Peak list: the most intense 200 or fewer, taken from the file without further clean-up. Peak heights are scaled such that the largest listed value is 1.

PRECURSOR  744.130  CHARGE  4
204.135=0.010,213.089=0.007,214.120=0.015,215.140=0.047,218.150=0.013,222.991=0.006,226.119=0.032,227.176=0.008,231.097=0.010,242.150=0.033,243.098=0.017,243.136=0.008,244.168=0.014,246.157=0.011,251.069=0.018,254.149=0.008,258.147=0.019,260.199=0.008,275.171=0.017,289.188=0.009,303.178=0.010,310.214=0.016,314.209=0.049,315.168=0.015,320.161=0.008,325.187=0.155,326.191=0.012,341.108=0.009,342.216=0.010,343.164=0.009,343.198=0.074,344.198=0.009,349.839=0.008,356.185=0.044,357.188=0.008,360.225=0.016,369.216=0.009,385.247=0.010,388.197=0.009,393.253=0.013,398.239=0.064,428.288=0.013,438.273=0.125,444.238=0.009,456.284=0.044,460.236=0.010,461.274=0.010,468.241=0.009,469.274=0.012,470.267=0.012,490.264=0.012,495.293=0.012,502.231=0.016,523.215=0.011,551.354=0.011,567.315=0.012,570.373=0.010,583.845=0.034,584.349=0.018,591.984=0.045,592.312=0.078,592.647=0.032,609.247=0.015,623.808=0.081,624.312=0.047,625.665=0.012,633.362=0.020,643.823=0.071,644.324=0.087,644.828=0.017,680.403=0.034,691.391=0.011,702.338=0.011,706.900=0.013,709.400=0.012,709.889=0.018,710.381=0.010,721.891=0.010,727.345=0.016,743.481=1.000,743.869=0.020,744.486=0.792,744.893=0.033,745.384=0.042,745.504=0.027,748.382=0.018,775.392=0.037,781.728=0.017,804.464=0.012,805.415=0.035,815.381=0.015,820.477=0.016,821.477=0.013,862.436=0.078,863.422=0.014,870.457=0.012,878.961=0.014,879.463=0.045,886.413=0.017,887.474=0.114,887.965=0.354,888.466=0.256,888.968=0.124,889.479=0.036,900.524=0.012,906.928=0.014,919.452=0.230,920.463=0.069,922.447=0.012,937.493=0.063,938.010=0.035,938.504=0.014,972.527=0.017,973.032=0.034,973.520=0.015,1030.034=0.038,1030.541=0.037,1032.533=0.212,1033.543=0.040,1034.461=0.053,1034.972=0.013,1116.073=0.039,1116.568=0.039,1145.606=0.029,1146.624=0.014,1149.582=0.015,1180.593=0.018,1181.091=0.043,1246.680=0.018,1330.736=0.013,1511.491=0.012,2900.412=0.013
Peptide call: SLLSNVEGDNAVPMQHN(deam)NRPTQPLKGR (likely, 75%); SLLSNVEGDNAVPMQ(deam)HNNRPTQPLKGR (unlikely, 10%)
Too few site-determining ions to place the modification firmly.
Organism: Homo sapiens | Observed mass: 2972.491 Da
Peak assignments under the best match: 570.373 y5, 583.845 y10(2+), 709.889 y12(2+), 887.965 y15(2+), 592.312 y15(3+), 937.493 y16(2+), 973.032 y17(2+), 1030.034 y18(2+), 1116.073 y20(2+), 1180.593 y21(2+), 314.209 b3, 456.284 y4-NH3, 878.961 y15-H2O(2+), 879.463 y15-NH3(2+), 315.168 LSN internal, 343.164 NVE internal, 609.247 PMQHN(deam) internal, 584.349 y10(2+) iso1, 592.647 y15(3+) iso1, 888.466 y15(2+) iso1, 888.968 y15(2+) iso2, 1030.541 y18(2+) iso1, 1116.568 y20(2+) iso1, 1181.091 y21(2+) iso1

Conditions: The specimen is from Homo sapiens. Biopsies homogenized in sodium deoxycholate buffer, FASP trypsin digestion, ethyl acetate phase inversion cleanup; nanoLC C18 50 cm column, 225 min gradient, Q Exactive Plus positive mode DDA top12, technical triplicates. Conditions of this sample: material: colon mucosa biopsy (sigmoid); clinical group: healthy control; method: nanoLC C18, Q Exactive Plus, positive DDA, label-free. Digestion: trypsin. The data were collected using HCD fragmentation.